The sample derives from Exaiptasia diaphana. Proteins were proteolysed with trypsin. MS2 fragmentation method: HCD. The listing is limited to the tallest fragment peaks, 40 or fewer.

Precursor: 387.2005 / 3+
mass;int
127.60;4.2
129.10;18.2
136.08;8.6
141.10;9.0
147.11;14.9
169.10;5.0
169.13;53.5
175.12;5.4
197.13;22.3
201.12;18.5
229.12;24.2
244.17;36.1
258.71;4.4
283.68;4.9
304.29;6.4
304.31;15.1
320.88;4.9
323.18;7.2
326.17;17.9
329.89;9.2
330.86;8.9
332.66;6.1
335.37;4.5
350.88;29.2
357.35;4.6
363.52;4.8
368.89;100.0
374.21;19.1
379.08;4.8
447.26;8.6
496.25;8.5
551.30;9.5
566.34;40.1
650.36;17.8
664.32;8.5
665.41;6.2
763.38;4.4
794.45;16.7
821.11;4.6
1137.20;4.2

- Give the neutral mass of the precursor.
  1158.580 Da, where the mass equals 3 times (m/z − 1.00728).

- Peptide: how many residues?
  10 residues in total.

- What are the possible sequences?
  APVEVPRS[+79.9663]PK 0.99

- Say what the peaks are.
  y1	147.11
y2	244.17
y5	664.32
y5++	332.66
y6	763.38
y8++	496.25
y9+++	363.52
b2	169.10
y1-H2O	129.10
y5-H3PO4	566.34
y5-H3PO4++	283.68
y6-H3PO4	665.41
y7-H3PO4	794.45
y8-H3PO4++	447.26
a2	141.10
int(PVE)	326.17